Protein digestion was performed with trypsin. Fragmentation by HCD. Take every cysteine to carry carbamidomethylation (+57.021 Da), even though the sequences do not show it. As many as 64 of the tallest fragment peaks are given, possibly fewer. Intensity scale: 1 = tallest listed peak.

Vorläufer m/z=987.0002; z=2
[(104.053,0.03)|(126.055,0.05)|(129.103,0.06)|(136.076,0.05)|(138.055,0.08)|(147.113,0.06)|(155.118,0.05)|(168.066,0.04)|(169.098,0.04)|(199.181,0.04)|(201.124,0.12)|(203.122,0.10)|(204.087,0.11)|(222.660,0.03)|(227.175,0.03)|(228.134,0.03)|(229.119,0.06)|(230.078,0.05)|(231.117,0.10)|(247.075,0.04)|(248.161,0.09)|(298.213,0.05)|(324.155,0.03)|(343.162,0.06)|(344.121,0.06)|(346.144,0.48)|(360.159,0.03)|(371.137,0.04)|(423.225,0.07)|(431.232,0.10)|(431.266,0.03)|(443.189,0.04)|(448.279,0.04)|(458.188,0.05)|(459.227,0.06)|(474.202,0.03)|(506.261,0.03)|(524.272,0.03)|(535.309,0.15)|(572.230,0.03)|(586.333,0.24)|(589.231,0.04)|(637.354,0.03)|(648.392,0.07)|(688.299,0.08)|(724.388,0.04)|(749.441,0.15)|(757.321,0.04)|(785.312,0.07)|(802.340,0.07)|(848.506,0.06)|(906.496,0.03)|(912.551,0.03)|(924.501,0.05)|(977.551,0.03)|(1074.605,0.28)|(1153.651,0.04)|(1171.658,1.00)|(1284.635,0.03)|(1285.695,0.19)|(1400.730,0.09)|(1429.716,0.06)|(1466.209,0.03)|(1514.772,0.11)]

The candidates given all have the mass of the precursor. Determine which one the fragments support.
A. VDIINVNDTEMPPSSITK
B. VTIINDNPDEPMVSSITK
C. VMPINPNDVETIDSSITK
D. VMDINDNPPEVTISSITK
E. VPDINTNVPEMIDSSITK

D

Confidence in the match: 99%
Ion assignments: 104.053 M immonium, 129.103 y1-H2O, 147.113 y1, 201.124 internal VT, 203.122 a2, 228.134 internal IN, 229.119 internal DI, 230.078 internal ND, 231.117 b2, 247.075 internal MD, 248.161 y2, 324.155 internal PPE, 343.162 internal DIN, 344.121 internal NDN, 346.144 b3, 360.159 internal MDI, 423.225 internal PPEV, 431.232 a4, 448.279 y4, 458.188 internal DIND, 459.227 b4, 474.202 internal MDIN, 524.272 internal PPEVT, 535.309 y5, 586.333 y11++, 637.354 internal PPEVTI, 648.392 y6, 688.299 b6, 749.441 y7, 785.312 b7-NH3, 802.340 b7, 848.506 y8, 977.551 y9, 1074.605 y10, 1153.651 y11-H2O, 1171.658 y11, 1285.695 y12, 1400.730 y13, 1514.772 y14